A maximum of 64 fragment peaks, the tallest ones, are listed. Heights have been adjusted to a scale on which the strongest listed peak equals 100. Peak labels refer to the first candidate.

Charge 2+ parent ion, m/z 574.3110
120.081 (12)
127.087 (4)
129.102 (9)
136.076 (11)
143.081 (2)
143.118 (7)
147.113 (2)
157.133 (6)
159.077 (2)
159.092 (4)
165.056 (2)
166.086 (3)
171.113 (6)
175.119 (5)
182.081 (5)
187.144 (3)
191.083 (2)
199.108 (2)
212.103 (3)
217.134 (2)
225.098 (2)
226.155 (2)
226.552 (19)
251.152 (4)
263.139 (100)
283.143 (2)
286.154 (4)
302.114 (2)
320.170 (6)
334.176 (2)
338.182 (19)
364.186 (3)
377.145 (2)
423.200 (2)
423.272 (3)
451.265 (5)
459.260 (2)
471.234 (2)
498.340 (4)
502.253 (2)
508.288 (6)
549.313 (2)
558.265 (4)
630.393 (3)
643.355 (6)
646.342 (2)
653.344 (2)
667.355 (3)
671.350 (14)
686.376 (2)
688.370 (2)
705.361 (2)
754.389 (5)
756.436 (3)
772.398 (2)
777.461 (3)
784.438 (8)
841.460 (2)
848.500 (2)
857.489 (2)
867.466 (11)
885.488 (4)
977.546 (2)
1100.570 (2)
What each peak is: [(120.081, "imm. F"), (136.076, "imm. Y"), (143.118, "LG-CO internal"), (166.086, "y1"), (171.113, "LG internal"), (199.108, "TP internal"), (225.098, "SH internal"), (251.152, "HL internal"), (263.139, "y2"), (320.170, "b3-H2O"), (334.176, "LGY internal"), (338.182, "b3"), (364.186, "y3"), (423.272, "a4"), (451.265, "b4"), (459.260, "y4-H2O"), (471.234, "HLGY internal"), (508.288, "b5"), (643.355, "a6"), (653.344, "b6-H2O"), (671.350, "b6"), (756.436, "a7"), (784.438, "b7"), (857.489, "a8"), (867.466, "b8-H2O"), (885.488, "b8")]
Interpretation: ISHLGYLTPF
Estimated confidence: confident, 99%
Other candidates: none close
PTMs: none
Formula: C56H82N12O14
Theoretical neutral mass: 1146.6073 Da
Bonds covered: 7 of 9
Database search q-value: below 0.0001
Organism: Fervidobacterium pennivorans
Measured neutral mass: 1146.607 Da
Termini: one end was not made by the enzyme

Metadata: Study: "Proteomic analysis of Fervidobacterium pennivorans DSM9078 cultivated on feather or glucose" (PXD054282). The biological source of the sample is Fervidobacterium pennivorans DSM 9078. Enzyme used for proteolysis: trypsin. For these measurements the instrument was Orbitrap Exploris 480.